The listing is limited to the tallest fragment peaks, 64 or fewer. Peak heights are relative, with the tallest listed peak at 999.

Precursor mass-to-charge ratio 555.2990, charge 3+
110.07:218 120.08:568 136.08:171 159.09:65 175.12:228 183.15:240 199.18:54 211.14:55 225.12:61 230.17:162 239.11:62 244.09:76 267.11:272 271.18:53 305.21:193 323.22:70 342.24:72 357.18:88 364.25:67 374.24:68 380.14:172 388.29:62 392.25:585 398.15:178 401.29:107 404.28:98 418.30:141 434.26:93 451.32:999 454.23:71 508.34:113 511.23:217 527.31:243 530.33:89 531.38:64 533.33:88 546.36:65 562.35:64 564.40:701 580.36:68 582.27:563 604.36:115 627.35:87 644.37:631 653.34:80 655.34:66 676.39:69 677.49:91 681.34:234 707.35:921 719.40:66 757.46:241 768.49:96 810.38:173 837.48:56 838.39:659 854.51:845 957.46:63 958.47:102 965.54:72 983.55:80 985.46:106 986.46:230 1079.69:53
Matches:
#1 HEMLAVEPINELLR | 0.99
Modifications: none; Formula: C73H122N20O22S; Precursor error: -0.7 ppm; Intensity explained: 38%; Protein: Transient receptor potential cation channel subfamily V member 4 (Trpv4, Q9EPK8); Residues: 447-460; Species: Mus musculus; Measured neutral mass: 1662.875 Da; Order not shown by the fragments: H1-E2
Ions assigned:
110.07 218 H immonium
120.08 568 unassigned
136.08 171 unassigned
159.09 65 unassigned
175.12 228 y1
183.15 240 unassigned
199.18 54 unassigned
211.14 55 unassigned
225.12 61 unassigned
230.17 162 unassigned
239.11 62 a2
244.09 76 unassigned
267.11 272 b2
271.18 53 y2-NH3
305.21 193 unassigned
323.22 70 unassigned
342.24 72 unassigned
357.18 88 int INE
364.25 67 unassigned
374.24 68 unassigned
380.14 172 b3-H2O
388.29 62 unassigned
392.25 585 unassigned
398.15 178 b3
401.29 107 y3
404.28 98 unassigned
418.30 141 unassigned
434.26 93 unassigned
451.32 999 unassigned
454.23 71 int EPIN
508.34 113 unassigned
511.23 217 b4
527.31 243 unassigned
530.33 89 y4
531.38 64 unassigned
533.33 88 unassigned
546.36 65 unassigned
562.35 64 unassigned
564.40 701 unassigned
580.36 68 unassigned
582.27 563 b5
604.36 115 unassigned
627.35 87 y5-NH3
644.37 631 y5
653.34 80 a6
655.34 66 unassigned
676.39 69 unassigned
677.49 91 unassigned
681.34 234 b6
707.35 921 unassigned
719.40 66 unassigned
757.46 241 y6
768.49 96 unassigned
810.38 173 b7
837.48 56 y7-NH3
838.39 659 unassigned
854.51 845 y7
957.46 63 unassigned
958.47 102 unassigned
965.54 72 y8-H2O
983.55 80 y8
985.46 106 unassigned
986.46 230 unassigned
1079.69 53 unassigned

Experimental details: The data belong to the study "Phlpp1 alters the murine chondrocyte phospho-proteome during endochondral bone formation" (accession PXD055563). Sample source (organism): Mus musculus. Proteolysis: trypsin. Instrument for these spectra: Orbitrap Fusion Lumos.